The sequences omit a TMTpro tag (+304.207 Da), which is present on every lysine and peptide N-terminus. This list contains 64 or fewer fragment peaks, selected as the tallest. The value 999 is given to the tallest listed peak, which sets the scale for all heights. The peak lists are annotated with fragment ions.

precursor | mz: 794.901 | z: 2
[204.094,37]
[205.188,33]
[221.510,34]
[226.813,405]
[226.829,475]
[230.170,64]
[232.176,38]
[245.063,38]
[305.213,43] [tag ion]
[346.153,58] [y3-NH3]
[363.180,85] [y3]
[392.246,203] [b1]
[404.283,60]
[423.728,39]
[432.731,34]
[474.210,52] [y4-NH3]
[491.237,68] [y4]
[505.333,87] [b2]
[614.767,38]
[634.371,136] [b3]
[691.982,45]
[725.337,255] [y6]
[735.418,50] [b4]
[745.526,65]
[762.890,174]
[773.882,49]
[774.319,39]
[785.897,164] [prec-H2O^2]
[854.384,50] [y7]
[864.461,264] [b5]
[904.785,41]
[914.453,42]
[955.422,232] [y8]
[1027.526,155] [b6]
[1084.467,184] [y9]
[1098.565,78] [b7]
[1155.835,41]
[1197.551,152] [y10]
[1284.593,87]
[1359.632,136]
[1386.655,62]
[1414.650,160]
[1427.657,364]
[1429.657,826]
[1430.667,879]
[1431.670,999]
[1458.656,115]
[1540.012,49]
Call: SIETEYAQGMR, 0.99
Theoretical neutral mass: 1587.7887 Da; Explained intensity: 30%; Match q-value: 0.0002; Source protein: Uncharacterized protein (Bd3802, Q6MGW7); Protein positions: 40-50; Taxon: Bdellovibrio bacteriovorus

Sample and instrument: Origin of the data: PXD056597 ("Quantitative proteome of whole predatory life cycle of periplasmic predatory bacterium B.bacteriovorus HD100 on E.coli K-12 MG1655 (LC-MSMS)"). Derived from Bdellovibrio bacteriovorus HD100. Sample details: strain: HD100 and K-12 MG1655; material: cell pellet; genotype: wild type; medium: Ca/HEPES buffer. For digestion, trypsin was used. The instrument in this experiment was Orbitrap Fusion Lumos.